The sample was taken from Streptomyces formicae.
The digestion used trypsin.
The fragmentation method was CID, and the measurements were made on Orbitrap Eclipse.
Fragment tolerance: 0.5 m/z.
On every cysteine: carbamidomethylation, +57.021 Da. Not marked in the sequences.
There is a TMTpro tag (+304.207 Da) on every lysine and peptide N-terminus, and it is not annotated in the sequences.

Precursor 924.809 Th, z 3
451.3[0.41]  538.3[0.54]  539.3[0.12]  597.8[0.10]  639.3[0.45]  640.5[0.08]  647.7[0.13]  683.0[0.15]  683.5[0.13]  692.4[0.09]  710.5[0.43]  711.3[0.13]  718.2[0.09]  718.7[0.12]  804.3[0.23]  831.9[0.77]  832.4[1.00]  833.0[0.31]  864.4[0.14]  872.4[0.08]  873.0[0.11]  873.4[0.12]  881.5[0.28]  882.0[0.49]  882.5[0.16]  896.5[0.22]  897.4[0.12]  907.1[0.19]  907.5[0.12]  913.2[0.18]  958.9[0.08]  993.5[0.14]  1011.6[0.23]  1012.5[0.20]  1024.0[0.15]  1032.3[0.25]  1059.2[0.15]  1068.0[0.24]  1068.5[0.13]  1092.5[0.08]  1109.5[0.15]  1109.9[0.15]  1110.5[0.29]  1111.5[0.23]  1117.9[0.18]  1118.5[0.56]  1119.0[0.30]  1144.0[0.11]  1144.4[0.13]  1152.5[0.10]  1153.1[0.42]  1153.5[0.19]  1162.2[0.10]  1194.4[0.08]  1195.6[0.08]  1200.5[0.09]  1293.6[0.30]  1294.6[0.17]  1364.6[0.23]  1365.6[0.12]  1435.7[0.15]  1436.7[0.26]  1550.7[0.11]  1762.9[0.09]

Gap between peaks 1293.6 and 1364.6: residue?
Gap of 71.0 observed, consistent with residue mass 71.0 for alanine (A).

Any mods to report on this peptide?
No modification to report.

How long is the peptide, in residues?
The peptide is 23 residues long.

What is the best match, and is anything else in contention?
{"ASGENTGSGEVAANLVDGEATSK": "99%"}

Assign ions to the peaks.
ion	m/z
y1	451.3
y2	538.3
y2 M+1	539.3
b10++	597.8
y3	639.3
y3 M+1	640.5
b12++	683.0
y4-H2O	692.4
y4	710.5
b13++	718.2
b15++	832.4
b6	864.4
b16-H2O++	872.4
b16++	881.5
y6	896.5
y6 M+1	897.4
y7-H2O	993.5
y7	1011.6
b19++	1032.3
b20++	1068.0
y8-H2O	1092.5
y8	1110.5
y8 M+1	1111.5
b21++	1118.5
b10	1194.4
b11	1293.6
b11 M+1	1294.6
b12	1364.6
b12 M+1	1365.6
b13	1435.7

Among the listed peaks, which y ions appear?
y1, y2, y3, y4, y6, y7 and y8.